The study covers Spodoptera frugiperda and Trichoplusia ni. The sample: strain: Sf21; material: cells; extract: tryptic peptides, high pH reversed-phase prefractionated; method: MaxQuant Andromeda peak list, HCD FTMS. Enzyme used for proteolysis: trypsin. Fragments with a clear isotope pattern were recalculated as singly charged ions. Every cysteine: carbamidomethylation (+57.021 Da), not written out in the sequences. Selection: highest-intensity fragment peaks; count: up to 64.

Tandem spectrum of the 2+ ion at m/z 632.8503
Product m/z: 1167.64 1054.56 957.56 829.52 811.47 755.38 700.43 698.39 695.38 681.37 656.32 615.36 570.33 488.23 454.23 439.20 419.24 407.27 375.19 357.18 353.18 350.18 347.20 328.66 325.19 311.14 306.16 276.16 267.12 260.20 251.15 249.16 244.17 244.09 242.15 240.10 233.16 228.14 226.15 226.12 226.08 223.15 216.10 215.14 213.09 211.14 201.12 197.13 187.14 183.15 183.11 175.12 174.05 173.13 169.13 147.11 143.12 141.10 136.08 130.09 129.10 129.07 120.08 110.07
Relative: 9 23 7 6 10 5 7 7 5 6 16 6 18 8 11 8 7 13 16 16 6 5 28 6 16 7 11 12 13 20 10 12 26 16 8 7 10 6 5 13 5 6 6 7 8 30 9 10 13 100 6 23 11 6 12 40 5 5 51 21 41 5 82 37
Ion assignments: 120.08 = imm. F | 129.10 = y1-H2O | 130.09 = y1-NH3 | 136.08 = imm. Y | 147.11 = y1 | 183.15 = a2 | 211.14 = b2 | 216.10 = internal NE-CO | 226.08 = internal NE-H2O | 228.14 = internal LN | 242.15 = internal IQ | 244.09 = internal NE | 260.20 = y2 | 311.14 = internal YF | 325.19 = b3 | 357.18 = internal LNE | 407.27 = y3 | 439.20 = internal QYF | 454.23 = b4 | 570.33 = y4 | 681.37 = y5-NH3 | 695.38 = b6 | 698.39 = y5 | 811.47 = y6 | 1054.56 = y8 | 1167.64 = y9
Plausible peptides: {"PLNEIQYFLK": "99%"}
PTMs: none | Calculated mass: 1263.6863 Da | Measured neutral mass: 1263.686 Da